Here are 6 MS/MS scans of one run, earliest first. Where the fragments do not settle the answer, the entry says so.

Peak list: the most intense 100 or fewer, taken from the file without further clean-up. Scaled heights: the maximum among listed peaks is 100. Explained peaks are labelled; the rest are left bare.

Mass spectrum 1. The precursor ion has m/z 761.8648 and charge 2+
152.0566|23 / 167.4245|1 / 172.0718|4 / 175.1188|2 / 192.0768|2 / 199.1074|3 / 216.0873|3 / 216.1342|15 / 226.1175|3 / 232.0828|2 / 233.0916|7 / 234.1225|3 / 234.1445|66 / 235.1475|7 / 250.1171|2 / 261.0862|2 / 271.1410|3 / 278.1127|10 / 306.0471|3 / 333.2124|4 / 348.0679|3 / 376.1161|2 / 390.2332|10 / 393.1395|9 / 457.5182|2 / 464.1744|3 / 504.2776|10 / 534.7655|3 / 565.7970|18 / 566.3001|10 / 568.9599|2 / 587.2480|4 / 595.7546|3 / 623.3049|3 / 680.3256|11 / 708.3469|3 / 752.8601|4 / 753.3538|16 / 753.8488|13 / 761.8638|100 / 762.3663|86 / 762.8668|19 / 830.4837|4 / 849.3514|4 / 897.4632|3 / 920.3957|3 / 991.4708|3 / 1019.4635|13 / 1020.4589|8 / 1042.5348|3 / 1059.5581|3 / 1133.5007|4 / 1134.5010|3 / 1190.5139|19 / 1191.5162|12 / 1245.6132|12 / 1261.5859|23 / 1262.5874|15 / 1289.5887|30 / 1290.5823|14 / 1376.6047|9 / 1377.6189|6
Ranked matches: no confident match

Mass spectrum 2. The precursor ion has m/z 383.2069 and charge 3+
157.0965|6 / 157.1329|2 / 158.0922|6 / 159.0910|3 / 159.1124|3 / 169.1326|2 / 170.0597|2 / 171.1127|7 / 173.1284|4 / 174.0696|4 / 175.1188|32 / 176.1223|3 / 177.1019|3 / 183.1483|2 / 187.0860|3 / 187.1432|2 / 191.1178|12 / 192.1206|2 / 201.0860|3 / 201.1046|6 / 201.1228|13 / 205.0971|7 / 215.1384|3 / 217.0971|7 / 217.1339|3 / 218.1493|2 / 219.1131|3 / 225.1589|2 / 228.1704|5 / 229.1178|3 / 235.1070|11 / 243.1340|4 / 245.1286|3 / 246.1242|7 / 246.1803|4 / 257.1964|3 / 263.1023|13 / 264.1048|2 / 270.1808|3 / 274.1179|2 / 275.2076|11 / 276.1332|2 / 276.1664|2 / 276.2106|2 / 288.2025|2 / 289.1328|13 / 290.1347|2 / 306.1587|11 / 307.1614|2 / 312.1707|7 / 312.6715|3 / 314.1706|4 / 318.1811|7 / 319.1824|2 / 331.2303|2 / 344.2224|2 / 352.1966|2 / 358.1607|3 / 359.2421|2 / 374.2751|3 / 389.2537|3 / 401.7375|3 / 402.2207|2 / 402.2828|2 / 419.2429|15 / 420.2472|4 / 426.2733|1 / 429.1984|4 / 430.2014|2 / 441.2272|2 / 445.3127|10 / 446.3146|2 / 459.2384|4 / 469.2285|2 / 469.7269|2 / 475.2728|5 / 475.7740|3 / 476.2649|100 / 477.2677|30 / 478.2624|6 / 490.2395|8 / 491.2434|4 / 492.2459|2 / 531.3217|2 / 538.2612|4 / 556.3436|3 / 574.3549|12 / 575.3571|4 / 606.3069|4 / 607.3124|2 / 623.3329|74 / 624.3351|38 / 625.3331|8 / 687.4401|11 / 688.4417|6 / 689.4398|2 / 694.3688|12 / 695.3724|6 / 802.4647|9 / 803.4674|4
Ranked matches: unassigned

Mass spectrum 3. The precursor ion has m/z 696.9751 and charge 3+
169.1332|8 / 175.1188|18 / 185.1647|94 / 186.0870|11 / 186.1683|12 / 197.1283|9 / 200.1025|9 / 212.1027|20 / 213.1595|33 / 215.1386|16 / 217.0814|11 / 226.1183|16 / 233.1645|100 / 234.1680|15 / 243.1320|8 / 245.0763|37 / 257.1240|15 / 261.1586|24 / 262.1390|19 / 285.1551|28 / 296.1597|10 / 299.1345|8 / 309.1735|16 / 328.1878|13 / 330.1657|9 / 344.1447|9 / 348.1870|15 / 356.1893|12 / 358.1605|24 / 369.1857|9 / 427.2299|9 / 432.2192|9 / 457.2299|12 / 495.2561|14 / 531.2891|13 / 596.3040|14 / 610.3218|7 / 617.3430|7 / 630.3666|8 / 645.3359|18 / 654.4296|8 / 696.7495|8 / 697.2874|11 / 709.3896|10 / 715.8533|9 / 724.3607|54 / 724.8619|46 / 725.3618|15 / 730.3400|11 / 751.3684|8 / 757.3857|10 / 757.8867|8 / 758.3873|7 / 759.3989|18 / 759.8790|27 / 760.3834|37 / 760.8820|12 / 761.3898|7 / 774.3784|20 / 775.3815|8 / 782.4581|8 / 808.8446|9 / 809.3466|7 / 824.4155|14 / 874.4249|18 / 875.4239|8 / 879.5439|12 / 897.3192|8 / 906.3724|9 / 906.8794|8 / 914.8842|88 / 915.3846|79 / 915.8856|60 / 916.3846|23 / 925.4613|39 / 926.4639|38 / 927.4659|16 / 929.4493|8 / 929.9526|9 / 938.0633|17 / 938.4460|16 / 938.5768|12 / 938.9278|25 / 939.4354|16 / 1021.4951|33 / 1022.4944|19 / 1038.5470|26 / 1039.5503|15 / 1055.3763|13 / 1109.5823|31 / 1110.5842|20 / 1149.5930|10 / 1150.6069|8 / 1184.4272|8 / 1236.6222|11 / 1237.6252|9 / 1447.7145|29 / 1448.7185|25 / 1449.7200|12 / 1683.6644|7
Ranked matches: no reliable match
Some peaks fit a peptide that may have been co-isolated: LVDEIAPNSKFDEVVQER/3 at m/z 696.69, with y1 175.1188, b2 213.1595, b3 328.1878, y3 432.2192, b4 457.2299, y4 531.2891, y6 759.3989, y7 874.4249, y8 1021.4951, y9 1149.5930, y10 1236.6222, y12 1447.7145

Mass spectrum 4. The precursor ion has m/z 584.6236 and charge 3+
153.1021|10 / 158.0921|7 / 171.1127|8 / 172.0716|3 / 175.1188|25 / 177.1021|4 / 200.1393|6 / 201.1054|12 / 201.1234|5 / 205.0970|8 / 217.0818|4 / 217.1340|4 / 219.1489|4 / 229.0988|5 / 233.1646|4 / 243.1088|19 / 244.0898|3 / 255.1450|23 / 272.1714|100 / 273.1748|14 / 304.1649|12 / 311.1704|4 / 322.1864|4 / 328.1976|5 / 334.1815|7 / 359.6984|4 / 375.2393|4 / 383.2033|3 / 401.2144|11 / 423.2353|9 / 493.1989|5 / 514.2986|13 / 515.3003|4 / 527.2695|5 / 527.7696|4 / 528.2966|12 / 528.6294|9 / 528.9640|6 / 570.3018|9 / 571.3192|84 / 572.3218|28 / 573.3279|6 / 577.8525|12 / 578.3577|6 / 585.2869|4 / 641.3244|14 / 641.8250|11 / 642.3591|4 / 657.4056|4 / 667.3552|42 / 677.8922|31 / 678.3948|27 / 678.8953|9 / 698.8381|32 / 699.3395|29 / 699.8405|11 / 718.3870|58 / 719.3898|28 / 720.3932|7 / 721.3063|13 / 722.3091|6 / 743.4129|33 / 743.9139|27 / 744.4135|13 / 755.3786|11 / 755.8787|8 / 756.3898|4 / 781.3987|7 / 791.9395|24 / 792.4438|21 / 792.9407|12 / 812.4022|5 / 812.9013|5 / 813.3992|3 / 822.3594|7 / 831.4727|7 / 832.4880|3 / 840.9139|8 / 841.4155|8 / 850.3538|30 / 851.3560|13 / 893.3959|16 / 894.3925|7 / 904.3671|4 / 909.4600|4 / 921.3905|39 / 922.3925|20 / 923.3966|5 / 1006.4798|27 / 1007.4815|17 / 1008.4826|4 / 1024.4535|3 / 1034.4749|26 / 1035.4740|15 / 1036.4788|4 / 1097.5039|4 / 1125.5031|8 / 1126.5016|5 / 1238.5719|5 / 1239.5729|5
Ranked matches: no peptide assigned

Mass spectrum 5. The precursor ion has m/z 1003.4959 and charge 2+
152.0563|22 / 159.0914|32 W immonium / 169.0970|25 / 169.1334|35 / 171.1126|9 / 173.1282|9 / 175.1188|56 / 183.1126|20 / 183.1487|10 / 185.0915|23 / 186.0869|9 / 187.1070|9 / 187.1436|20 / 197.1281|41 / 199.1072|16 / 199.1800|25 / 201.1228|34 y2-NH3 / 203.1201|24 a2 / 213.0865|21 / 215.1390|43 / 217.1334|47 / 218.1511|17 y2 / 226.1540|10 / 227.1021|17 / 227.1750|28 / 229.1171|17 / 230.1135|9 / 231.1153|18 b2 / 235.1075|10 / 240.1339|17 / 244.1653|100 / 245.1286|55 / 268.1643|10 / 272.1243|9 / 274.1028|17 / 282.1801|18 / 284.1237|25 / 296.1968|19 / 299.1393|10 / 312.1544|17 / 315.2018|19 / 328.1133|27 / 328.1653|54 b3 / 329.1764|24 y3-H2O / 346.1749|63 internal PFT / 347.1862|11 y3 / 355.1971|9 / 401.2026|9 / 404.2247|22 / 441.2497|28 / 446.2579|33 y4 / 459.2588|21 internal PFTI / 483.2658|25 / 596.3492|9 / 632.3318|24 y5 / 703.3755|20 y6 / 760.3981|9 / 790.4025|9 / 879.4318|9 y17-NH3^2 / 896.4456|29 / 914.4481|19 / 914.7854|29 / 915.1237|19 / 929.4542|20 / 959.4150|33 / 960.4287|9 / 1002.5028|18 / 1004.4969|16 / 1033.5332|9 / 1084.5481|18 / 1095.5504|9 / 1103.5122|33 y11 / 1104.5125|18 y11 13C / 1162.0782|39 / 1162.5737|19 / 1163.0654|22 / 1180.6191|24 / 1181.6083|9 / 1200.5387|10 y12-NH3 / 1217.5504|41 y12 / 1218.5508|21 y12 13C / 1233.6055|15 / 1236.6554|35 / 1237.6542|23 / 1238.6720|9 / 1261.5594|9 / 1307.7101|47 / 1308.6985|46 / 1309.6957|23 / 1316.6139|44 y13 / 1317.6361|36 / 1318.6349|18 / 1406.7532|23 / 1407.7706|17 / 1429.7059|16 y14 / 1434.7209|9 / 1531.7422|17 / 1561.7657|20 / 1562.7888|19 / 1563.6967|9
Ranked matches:
  MVPFTIVNGGNGDAWVEAK picked at isotope +1	0.90

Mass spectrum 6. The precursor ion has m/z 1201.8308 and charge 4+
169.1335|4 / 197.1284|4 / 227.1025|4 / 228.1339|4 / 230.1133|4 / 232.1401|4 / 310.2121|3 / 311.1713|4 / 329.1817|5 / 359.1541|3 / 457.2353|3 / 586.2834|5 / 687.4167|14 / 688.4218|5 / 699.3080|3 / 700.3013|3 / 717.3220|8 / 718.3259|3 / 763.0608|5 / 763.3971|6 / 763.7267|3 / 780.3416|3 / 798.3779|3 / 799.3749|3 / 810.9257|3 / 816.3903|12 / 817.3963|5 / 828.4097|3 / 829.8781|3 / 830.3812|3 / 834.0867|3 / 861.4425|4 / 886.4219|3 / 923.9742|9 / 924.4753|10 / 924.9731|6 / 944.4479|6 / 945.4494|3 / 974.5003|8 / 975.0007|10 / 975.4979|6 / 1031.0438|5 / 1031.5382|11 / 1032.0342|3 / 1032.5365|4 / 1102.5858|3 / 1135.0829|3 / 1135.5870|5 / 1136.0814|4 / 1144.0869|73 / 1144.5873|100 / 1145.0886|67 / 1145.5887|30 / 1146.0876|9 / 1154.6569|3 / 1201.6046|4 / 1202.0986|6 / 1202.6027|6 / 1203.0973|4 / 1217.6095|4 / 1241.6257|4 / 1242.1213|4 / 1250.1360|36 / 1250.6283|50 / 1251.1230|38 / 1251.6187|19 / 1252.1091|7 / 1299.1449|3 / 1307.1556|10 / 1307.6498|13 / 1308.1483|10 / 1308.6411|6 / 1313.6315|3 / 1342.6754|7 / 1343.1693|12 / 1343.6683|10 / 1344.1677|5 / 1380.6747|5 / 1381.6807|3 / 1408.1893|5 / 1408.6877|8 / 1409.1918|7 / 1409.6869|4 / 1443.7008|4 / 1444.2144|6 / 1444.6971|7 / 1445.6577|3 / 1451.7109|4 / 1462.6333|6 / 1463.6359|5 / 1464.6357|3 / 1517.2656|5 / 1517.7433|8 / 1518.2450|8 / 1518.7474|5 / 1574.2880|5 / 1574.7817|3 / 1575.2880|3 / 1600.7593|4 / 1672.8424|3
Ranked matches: unknown

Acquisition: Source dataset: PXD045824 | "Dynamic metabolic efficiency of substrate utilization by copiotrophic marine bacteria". Organisms in this study: Alteromonas macleodii and Ruegeria pomeroyi DSS-3. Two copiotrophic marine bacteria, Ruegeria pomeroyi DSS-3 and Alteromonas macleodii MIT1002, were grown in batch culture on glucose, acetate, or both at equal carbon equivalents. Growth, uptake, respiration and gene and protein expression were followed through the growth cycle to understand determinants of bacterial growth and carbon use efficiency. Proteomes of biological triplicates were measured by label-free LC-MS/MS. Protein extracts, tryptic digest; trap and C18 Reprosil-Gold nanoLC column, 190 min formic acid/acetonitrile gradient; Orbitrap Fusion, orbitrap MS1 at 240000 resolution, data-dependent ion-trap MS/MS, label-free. Sample conditions: strain: DSS-3; material: cells; medium: glucose + acetate. Digestion: trypsin. Instrument = Orbitrap Fusion.